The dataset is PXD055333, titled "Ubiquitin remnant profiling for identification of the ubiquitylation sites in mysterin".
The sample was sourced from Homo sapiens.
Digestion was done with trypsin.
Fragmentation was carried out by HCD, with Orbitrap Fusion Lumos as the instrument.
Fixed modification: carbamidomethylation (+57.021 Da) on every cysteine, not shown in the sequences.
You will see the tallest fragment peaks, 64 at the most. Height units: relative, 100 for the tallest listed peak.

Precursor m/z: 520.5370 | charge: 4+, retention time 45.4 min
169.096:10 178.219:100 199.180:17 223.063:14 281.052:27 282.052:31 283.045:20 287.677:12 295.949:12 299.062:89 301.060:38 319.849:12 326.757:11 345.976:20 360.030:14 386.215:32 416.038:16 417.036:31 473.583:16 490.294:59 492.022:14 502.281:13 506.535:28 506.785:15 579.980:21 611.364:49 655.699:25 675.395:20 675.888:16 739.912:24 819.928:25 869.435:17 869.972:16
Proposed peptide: K(gg)VVCEQK(gg)LRPNIPNR
How sure: highly likely
Mods: a diglycine remnant of ubiquitin on K1 and a diglycine remnant of ubiquitin on K7
Precursor error: +1.0 ppm
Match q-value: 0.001
Protein match: TGF-beta receptor type-1 (TGFBR1, P36897)
Organism: Homo sapiens
Observed mass: 2078.119 Da
Residues the ladder does not order: K1-V2, L8-I12, P13-R15
Fragment ions:
386.215  y3
490.294  y8^2
579.980  y13^3
611.364  y9^2
675.395  y10^2
739.912  y11^2
819.928  y12^2